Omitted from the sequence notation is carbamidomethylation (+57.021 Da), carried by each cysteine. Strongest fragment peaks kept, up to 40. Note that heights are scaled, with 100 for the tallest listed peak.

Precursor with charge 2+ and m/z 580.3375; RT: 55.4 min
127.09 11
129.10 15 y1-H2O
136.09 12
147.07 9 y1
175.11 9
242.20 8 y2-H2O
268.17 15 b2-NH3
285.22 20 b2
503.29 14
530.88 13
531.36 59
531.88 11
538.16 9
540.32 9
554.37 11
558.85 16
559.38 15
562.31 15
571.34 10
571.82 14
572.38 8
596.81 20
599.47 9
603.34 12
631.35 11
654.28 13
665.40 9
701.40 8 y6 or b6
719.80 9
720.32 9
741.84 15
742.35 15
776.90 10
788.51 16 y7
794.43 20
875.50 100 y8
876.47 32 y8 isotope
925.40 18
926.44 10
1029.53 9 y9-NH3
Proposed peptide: LK[Carbamyl]SSELQAIK
P(correct): 60%
Other candidates: [Carbamyl]-LKSSELQAIK, 30%
Protein match: RNA-binding protein Raly (RALY, Q9UKM9) | Observed mass: 1158.660 Da

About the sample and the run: Taxonomy: Homo sapiens. Proteolysis was carried out with trypsin. Measured on Orbitrap Fusion Lumos (HCD). Fragment masses are of low resolution, good to about 0.5 m/z.